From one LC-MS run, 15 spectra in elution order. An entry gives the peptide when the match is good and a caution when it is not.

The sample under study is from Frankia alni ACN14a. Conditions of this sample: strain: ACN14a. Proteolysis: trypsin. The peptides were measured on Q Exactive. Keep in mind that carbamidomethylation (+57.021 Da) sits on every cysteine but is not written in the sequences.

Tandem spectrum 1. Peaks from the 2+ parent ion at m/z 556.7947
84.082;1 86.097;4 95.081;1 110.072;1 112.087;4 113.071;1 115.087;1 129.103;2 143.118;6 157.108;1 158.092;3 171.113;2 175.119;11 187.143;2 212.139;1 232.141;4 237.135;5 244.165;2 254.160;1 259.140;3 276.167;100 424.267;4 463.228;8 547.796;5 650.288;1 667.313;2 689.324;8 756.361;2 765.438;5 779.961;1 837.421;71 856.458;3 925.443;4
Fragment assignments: y1+ 175.12 | y2+ 276.17 | y7+ 689.32 | b2+ 171.11 | b4+ 424.27 | b9+ 837.42 | y1-H2O+ 157.11 | y1-NH3+ 158.09 | y2-NH3+ 259.14 | y9-NH3+ 925.44 | y9-NH3++ 463.23 | a2+ 143.12 | internal PR 254.16 | imm L/I 86.10 | imm R-NH3 112.09
Sequence: GLPRPSGGDTR (very likely, 90%)
Chemical formula: C45H77N17O16 | Protein match: ATPase (FRAAL2341, Q0RN99) | Neutral mass: 1111.575 Da

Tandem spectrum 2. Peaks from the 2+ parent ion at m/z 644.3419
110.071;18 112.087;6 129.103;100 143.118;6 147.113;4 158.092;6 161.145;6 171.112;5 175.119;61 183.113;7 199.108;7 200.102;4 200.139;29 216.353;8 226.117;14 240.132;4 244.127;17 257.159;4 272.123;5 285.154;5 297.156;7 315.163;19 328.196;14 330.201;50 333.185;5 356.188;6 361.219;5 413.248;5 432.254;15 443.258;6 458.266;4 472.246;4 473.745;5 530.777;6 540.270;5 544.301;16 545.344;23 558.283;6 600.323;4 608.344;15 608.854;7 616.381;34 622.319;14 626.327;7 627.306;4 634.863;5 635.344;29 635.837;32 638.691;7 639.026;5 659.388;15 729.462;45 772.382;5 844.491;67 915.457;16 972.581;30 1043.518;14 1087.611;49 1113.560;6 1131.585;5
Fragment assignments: y1+ 175.12 | y3+ 333.19 | y6+ 659.39 | y11++ 530.78 | b4+ 285.15 | b5+ 356.19 | b13+ 1113.56 | y1-NH3+ 158.09 | y9-NH3+ 915.46 | y11-NH3+ 1043.52 | a3+ 200.14 | a4+ 257.16 | a5+ 328.20 | precursor-H2O++ 635.34 | precursor-NH3++ 635.84 | internal GAA 200.10 | imm R-NH3 112.09
Sequence: GGIGAASDGRLTGR (very likely, 90%)
Chemical formula: C51H90N20O19 | Protein match: Uncharacterized protein (FRAAL2378, Q0RN65) | Neutral mass: 1286.669 Da
Probable co-eluting peptide: AKDKDLALASVR (2+), giving b3+ 315.16 | y3+ 361.22 | y4+ 432.25 | b4+ 443.26 | b5+ 558.28 | y7+ 729.46 | y9+ 972.58 | y10+ 1087.61

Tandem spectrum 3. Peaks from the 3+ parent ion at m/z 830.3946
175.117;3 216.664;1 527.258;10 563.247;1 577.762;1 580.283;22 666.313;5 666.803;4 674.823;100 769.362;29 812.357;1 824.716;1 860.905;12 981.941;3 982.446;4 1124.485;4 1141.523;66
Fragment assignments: y1+ 175.12 | y7+ 769.36 | y11++ 577.76 | y13++ 674.82 | b5+ 527.26 | b11+ 1141.52 | b17++ 860.91 | y13-NH3++ 666.31 | b11-NH3+ 1124.49 | b19-NH3++ 982.45 | precursor-NH3+++ 824.72 | internal PPRGGD 580.28
Sequence: RSPADQSNVADPPRGGDPYGGYGR (toss-up, 60%)
Neutral mass: 2488.162 Da

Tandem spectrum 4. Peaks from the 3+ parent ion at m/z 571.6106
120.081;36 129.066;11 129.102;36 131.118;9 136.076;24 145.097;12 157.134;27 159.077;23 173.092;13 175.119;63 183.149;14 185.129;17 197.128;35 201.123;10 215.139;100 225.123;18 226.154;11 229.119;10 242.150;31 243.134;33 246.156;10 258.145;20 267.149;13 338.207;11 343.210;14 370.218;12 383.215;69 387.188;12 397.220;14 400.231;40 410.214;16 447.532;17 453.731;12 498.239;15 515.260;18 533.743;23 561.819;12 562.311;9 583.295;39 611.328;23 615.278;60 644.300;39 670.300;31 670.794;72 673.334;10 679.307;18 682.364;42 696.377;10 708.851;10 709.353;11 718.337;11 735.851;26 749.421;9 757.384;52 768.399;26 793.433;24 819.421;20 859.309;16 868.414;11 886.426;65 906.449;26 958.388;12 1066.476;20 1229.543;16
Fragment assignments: y1+ 175.12 | y2+ 246.16 | y3+ 383.22 | y4+ 498.24 | y5+ 611.33 | y6+ 682.36 | y7+ 819.42 | y7++ 410.21 | y8+ 906.45 | y8++ 453.73 | y9+ 1066.48 | y9++ 533.74 | y10+ 1229.54 | y10++ 615.28 | y11++ 679.31 | y12++ 735.85 | b2+ 243.13 | y11-H2O++ 670.30 | y11-NH3++ 670.79 | b2-H2O+ 225.12 | b3-H2O+ 338.21 | a2+ 215.14 | internal AL-CO 157.13 | internal AL 185.13 | internal LD-CO 201.12 | internal LD 229.12 | internal IQ 242.15 | imm Y 136.08
Sequence: EIIQYCSHALDHAR (near certain, 99%)
Chemical formula: C73H113N23O23S | Protein match: Uncharacterized protein (FRAAL4496, Q0RH93) | Neutral mass: 1711.810 Da
Probable co-eluting peptide: TGVELEDGPAR (2+), giving b2+ 159.08 | b3+ 258.15 | y3+ 343.21 | b4+ 387.19 | y4+ 400.23 | y5+ 515.26 | y6+ 644.30 | y7+ 757.38 | y8+ 886.43

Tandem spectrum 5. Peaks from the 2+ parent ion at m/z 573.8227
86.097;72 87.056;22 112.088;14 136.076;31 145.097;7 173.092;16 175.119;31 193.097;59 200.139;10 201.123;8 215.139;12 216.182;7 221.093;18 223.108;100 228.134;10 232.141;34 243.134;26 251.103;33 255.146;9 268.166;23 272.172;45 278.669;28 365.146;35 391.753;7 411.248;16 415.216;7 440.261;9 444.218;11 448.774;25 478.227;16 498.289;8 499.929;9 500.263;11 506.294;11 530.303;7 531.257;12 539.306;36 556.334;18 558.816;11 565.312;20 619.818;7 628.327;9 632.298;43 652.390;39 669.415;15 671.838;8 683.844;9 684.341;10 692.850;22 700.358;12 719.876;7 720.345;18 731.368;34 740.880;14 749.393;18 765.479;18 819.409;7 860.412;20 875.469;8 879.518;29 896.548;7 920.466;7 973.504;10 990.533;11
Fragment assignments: y1+ 175.12 | y2+ 272.17 | y4+ 556.33 | y4++ 278.67 | y5+ 669.42 | y6++ 391.75 | y7+ 896.55 | y7++ 448.77 | y8++ 530.30 | b2+ 251.10 | b3+ 365.15 | b4+ 478.23 | b7+ 875.47 | y2-NH3+ 255.15 | y3-NH3+ 411.25 | y4-NH3+ 539.31 | y5-NH3+ 652.39 | y6-NH3+ 765.48 | y7-NH3+ 879.52 | y7-NH3++ 440.26 | a2+ 223.11 | precursor-NH3++ 565.31 | internal NL-CO 200.14 | internal NL 228.13 | imm L/I 86.10 | imm N 87.06 | imm R-NH3 112.09 | imm Y 136.08
Sequence: SYNLLQRPR (near certain, 99%)
Chemical formula: C50H83N17O14 | Protein match: Cytochrome bc1 complex cytochrome b subunit (qcrB, Q0RFJ4) | Neutral mass: 1145.631 Da
Probable co-eluting peptide: ATLEVTSPDGR (2+), giving b2+ 173.09 | y2+ 232.14 | b4+ 415.22 | y4+ 444.22 | y6+ 632.30 | y7+ 731.37 | y8+ 860.41

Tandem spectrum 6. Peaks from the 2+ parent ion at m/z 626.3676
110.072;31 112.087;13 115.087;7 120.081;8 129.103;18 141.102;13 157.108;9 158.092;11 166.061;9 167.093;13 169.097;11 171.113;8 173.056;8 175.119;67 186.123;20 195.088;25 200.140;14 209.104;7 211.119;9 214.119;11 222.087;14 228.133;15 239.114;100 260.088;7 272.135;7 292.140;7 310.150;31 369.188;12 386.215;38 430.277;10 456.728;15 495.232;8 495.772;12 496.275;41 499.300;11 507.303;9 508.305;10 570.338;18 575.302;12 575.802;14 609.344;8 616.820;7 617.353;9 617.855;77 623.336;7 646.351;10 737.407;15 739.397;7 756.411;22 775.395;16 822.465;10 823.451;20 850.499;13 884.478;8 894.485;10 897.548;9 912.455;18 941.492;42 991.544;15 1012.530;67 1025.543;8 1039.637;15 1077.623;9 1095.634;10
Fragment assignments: y1+ 175.12 | y11+ 1095.63 | b8+ 737.41 | b9+ 850.50 | b11+ 1077.62 | y1-H2O+ 157.11 | y1-NH3+ 158.09 | y2-NH3+ 272.14 | b2-NH3+ 211.12 | precursor-H2O++ 617.35 | precursor-NH3++ 617.86 | imm R-NH3 112.09
Sequence: RAQGPGGLILNR (very likely, 90%)
Chemical formula: C53H94N20O15 | Protein match: Uncharacterized protein (FRAAL1481, Q0RQN6) | Neutral mass: 1250.721 Da

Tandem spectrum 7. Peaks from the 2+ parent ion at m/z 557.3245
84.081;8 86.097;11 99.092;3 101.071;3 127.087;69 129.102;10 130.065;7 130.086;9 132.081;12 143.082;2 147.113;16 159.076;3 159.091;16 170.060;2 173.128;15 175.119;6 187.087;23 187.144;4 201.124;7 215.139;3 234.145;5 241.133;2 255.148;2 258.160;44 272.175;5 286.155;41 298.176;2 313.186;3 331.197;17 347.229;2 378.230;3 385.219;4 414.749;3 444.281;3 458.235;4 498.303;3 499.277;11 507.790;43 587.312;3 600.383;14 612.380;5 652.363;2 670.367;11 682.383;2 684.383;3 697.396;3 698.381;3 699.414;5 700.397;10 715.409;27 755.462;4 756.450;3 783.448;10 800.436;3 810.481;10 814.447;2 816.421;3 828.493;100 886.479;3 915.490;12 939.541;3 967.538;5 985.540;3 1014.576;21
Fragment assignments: y1+ 147.11 | y2+ 234.15 | y3+ 331.20 | y4+ 444.28 | y5+ 600.38 | y6+ 715.41 | y7+ 828.49 | y7++ 414.75 | y8+ 1014.58 | y8++ 507.79 | b2+ 286.16 | b5+ 670.37 | b6+ 783.45 | b8+ 967.54 | y1-H2O+ 129.10 | y1-NH3+ 130.09 | y3-H2O+ 313.19 | y6-H2O+ 697.40 | y6-NH3+ 698.38 | y7-H2O+ 810.48 | y8-NH3++ 499.28 | b5-H2O+ 652.36 | a2+ 258.16 | a8+ 939.54 | internal LPS 298.18 | internal LDR 385.22 | internal LDRL 498.30 | imm K-NH3 84.08 | imm L/I 86.10 | imm W 159.09
Sequence: VWLDRLPSK (near certain, 99%)
Chemical formula: C52H84N14O13 | Protein match: Amidohydrolase-related domain-containing protein (FRAAL3131, Q0RL30) | Neutral mass: 1112.634 Da

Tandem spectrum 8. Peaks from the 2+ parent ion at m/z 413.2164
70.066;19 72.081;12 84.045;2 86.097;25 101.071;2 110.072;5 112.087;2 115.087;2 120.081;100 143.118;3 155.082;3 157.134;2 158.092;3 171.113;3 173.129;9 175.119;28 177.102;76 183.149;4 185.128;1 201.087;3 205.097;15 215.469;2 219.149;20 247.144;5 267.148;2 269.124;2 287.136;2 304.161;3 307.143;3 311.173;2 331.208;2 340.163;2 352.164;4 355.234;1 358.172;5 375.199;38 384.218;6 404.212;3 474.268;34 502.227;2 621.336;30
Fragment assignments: y1+ 175.12 | y2+ 304.16 | y3+ 375.20 | y4+ 474.27 | y5+ 621.34 | y5++ 311.17 | b2+ 205.10 | b3+ 352.16 | y1-NH3+ 158.09 | y2-NH3+ 287.14 | y3-NH3+ 358.17 | a2+ 177.10 | precursor-H2O++ 404.21 | internal VA-CO 143.12 | internal VA 171.11 | internal AE 201.09 | internal FV-CO 219.15 | internal FV 247.14 | imm V 72.08 | imm E-H2O 84.05 | imm R-NH3 112.09 | imm F 120.08
Sequence: GFFVAER (near certain, 99%)
Chemical formula: C39H56N10O10 | Protein match: Mycothiol acetyltransferase (mshD, Q0RS64) | Neutral mass: 824.418 Da

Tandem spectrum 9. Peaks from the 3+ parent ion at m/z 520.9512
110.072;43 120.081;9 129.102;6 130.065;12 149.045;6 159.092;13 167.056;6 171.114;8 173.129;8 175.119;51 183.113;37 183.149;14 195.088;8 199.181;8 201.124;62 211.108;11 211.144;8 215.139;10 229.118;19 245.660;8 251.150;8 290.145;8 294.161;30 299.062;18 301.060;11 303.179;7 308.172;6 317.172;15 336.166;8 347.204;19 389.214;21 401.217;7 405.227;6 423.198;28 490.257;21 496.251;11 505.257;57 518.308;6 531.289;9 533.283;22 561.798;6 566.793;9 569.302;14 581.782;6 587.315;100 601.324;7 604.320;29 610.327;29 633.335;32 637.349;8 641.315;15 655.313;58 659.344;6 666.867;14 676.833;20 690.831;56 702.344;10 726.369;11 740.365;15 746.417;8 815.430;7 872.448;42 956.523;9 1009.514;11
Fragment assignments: y1+ 175.12 | y2+ 290.15 | y3+ 389.21 | y4+ 490.26 | y5+ 587.32 | y5++ 294.16 | y6+ 702.34 | y7+ 815.43 | y8+ 872.45 | y9+ 1009.51 | y9++ 505.26 | y10++ 561.80 | y11++ 610.33 | y12++ 666.87 | b2+ 229.12 | b7+ 746.42 | y5-H2O+ 569.30 | y9-H2O++ 496.25 | y11-H2O++ 601.32 | b2-H2O+ 211.11 | b9-H2O+ 956.52 | a2+ 201.12 | internal GL 171.11 | internal LP-CO 183.15 | internal HG 195.09 | internal LP 211.14 | internal LH 251.15 | internal LHG 308.17 | internal PLHG 405.23 | internal HGLD 423.20 | internal PLHGL 518.31 | internal PLHGLD 633.34 | imm H 110.07
Sequence: EVLPLHGLDPTVDR (near certain, 99%)
Chemical formula: C69H113N19O22 | Protein match: Acetoin utilization protein AcuC (acuC, Q0RDY9) | Neutral mass: 1559.832 Da

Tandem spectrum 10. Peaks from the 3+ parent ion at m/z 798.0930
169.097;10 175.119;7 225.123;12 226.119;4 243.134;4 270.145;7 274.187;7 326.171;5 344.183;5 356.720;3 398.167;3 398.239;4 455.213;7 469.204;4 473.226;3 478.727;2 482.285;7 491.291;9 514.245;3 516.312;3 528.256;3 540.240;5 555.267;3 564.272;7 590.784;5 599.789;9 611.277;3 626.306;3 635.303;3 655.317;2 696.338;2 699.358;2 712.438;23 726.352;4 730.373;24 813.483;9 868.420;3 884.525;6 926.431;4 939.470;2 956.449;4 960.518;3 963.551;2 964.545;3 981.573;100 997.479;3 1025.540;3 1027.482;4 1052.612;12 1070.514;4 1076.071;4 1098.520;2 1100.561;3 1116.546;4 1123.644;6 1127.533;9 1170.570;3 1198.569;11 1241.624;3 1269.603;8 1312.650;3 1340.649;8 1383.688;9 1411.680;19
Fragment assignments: y1+ 175.12 | y2+ 274.19 | y4+ 516.31 | y6+ 712.44 | y6++ 356.72 | y7+ 813.48 | y8+ 884.53 | y9+ 981.57 | y9++ 491.29 | y10+ 1052.61 | y11+ 1123.64 | y20++ 960.52 | b2+ 243.13 | b3+ 344.18 | b4+ 473.23 | b6+ 730.37 | b10+ 1070.51 | b11+ 1127.53 | b11++ 564.27 | b12+ 1198.57 | b12++ 599.79 | b13+ 1269.60 | b13++ 635.30 | b14+ 1340.65 | b15+ 1411.68 | y7-H2O++ 398.24 | y9-H2O+ 963.55 | y9-NH3+ 964.55 | y9-H2O++ 482.29 | b2-H2O+ 225.12 | b3-H2O+ 326.17 | b4-H2O+ 455.21 | b11-H2O++ 555.27 | b12-H2O++ 590.78 | b13-H2O++ 626.31 | b23-H2O++ 1100.56 | a12+ 1170.57 | a14+ 1312.65 | a15+ 1383.69 | internal AP 169.10 | internal PAT 270.15 | internal PGGEG 398.17 | internal PGGEGA 469.20
Sequence: [Acetyl]-TVTETRPGGEGAAAAPATPVLEVR (very likely, 90%)
Chemical formula: C102H170N30O36 | Protein match: High-affinity branched-chain amino acid transport protein (ABC superfamily, atp_bind) (livF, Q0RKF4) | Neutral mass: 2391.257 Da

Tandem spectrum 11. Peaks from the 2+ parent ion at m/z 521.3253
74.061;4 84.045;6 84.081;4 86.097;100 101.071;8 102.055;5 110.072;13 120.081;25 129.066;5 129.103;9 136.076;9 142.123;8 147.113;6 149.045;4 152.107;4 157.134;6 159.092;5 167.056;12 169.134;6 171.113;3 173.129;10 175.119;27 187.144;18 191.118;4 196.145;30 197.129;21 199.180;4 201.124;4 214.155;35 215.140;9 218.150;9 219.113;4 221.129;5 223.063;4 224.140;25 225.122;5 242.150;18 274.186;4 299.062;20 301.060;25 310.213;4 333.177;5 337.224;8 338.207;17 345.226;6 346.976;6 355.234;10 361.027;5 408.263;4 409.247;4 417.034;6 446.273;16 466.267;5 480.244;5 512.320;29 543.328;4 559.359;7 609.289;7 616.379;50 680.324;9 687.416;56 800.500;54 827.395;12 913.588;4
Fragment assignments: y1+ 175.12 | y2+ 274.19 | y3+ 345.23 | y4+ 446.27 | y5+ 559.36 | y6+ 616.38 | y7+ 687.42 | y8+ 800.50 | y9+ 913.59 | b2+ 242.15 | b3+ 355.23 | b2-H2O+ 224.14 | b2-NH3+ 225.12 | b3-H2O+ 337.22 | b3-NH3+ 338.21 | b4-H2O+ 408.26 | b4-NH3+ 409.25 | b5-NH3+ 466.27 | a1+ 101.07 | a2+ 214.16 | precursor-H2O++ 512.32 | internal AG 129.07 | internal GL 171.11 | internal LT-CO 187.14 | internal LT-H2O 197.13 | internal LT 215.14 | imm T 74.06 | imm Q-NH3 84.05 | imm L/I 86.10
Sequence: QLLAGLTAVR (near certain, 99%)
Chemical formula: C46H84N14O13 | Protein match: Circadian input-output histidine kinase CikA (FRAAL6455, Q0RBV2) | Neutral mass: 1040.636 Da

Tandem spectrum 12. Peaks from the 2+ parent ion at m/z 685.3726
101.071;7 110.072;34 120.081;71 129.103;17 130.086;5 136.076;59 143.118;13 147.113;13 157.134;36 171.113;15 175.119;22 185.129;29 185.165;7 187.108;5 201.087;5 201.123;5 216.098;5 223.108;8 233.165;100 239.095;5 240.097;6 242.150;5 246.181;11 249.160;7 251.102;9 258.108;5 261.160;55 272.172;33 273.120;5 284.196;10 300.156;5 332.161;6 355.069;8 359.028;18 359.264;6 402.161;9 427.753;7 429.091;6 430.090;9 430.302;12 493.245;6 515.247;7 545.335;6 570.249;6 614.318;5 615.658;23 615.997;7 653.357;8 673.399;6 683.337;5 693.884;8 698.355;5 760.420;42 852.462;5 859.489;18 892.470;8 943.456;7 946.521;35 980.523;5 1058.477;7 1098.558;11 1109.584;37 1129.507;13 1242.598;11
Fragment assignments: y1+ 147.11 | y2+ 246.18 | y3+ 359.26 | y4+ 430.30 | y5+ 545.34 | y7+ 760.42 | y8+ 859.49 | y9+ 946.52 | y10+ 1109.58 | b2+ 261.16 | y1-H2O+ 129.10 | y1-NH3+ 130.09 | b4-H2O+ 493.25 | a2+ 233.17 | internal AI-CO 157.13 | internal AI 185.13 | internal SV 187.11 | internal SQ 216.10 | internal YS-CO 223.11 | internal YS 251.10 | internal AIV 284.20 | internal DAI 300.16 | internal SQDA 402.16 | imm Q 101.07 | imm F 120.08 | imm Y 136.08
Sequence: FLYSVSQDAIVK (near certain, 99%)
Chemical formula: C64H100N14O19 | Protein match: Dioxygenase (FRAAL0273, Q0RTZ5) | Neutral mass: 1368.731 Da

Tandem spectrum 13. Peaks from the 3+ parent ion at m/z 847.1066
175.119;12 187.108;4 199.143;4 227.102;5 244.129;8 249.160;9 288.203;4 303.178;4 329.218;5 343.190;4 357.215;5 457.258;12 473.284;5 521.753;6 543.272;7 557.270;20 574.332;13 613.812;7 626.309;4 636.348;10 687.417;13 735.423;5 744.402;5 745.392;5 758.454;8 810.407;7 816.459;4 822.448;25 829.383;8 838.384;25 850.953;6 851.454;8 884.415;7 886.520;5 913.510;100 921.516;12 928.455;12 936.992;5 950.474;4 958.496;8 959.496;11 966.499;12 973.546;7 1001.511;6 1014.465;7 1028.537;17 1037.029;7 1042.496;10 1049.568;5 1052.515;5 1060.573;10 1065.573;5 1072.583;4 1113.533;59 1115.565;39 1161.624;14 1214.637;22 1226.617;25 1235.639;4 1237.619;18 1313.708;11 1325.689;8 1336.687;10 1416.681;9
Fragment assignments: y1+ 175.12 | y2+ 288.20 | y5+ 574.33 | y6+ 687.42 | y7+ 816.46 | y8+ 913.51 | y8++ 457.26 | y9+ 1028.54 | y10+ 1115.57 | y11+ 1214.64 | y12+ 1313.71 | b8+ 829.38 | b9+ 928.46 | b11+ 1042.50 | b11++ 521.75 | b12+ 1113.53 | b12++ 557.27 | b13+ 1226.62 | b13++ 613.81 | b14+ 1325.69 | a2+ 249.16 | internal VS 187.11 | internal VV 199.14 | internal PE 227.10
Sequence: YLGGHSDVVGGAIVVSDPELGTQLR (near certain, 99%)
Chemical formula: C111H179N31O37 | Protein match: Cystathionine gamma-synthase, PLP-dependent (metB, Q0RSL0) | Neutral mass: 2538.298 Da
Probable co-eluting peptide: AKSESFAYPAINVTSSQTLNAALR (3+), giving y7+ 758.45 | b8+ 884.42 | y9+ 973.55 | y10+ 1060.57 | y11+ 1161.62

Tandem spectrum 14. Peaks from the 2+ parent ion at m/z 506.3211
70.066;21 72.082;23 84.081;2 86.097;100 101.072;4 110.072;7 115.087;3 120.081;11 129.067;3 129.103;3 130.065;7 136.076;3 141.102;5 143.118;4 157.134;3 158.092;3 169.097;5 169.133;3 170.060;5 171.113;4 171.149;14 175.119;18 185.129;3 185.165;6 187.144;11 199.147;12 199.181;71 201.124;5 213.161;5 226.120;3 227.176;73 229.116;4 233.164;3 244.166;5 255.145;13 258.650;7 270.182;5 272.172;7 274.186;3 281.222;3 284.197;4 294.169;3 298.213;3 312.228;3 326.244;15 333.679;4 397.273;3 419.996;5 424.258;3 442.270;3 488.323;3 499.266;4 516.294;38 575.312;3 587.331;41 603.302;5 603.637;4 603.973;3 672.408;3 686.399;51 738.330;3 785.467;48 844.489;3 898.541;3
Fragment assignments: y1+ 175.12 | y2+ 272.17 | y4+ 516.29 | y4++ 258.65 | y5+ 587.33 | y5++ 294.17 | y6+ 686.40 | y7+ 785.47 | b2+ 227.18 | b3+ 326.24 | y1-NH3+ 158.09 | y2-NH3+ 255.15 | y4-NH3+ 499.27 | a2+ 199.18 | internal AP-CO 141.10 | internal VA-CO 143.12 | internal AP 169.10 | internal VA 171.11 | internal LV-CO 185.17 | internal LV 213.16 | internal VVA 270.18 | internal LVV 312.23 | imm P 70.07 | imm V 72.08 | imm L/I 86.10 | imm F 120.08
Sequence: LLVVAPFPR (near certain, 99%)
Chemical formula: C50H82N12O10 | Protein match: Uncharacterized protein (FRAAL1201, Q0RRF6) | Neutral mass: 1010.628 Da

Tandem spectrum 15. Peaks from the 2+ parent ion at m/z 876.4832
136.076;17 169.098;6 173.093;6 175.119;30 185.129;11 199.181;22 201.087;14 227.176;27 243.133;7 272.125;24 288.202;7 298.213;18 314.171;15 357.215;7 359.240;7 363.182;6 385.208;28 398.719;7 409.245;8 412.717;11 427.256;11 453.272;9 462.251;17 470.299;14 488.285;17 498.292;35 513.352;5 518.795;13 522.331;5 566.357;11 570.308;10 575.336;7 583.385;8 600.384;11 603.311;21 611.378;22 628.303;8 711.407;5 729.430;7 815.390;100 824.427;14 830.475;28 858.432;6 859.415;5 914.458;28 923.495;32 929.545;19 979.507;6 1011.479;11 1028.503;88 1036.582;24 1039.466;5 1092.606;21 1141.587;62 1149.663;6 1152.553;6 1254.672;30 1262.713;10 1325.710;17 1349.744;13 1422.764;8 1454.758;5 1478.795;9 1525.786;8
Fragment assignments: y1+ 175.12 | y2+ 288.20 | y3+ 359.24 | y4+ 488.29 | y5+ 603.31 | y7+ 815.39 | y8+ 914.46 | y9+ 1028.50 | y10+ 1141.59 | y11+ 1254.67 | y12+ 1325.71 | y13+ 1454.76 | y14+ 1525.79 | b2+ 227.18 | b3+ 298.21 | b4+ 427.26 | b5+ 498.29 | b6+ 611.38 | b11+ 1149.66 | y9-NH3+ 1011.48 | b4-H2O+ 409.25 | a2+ 199.18 | a5+ 470.30 | a6+ 583.39 | internal AE-CO 173.09 | internal LA 185.13 | internal AE 201.09 | internal AEA 272.13 | internal LAE 314.17 | internal LAEA 385.21
Sequence: LLAEALINVPDDEALR (near certain, 99%)
Chemical formula: C77H130N20O26 | Protein match: Amidohydrolase-related domain-containing protein (FRAAL3237, Q0RKS4) | Neutral mass: 1750.952 Da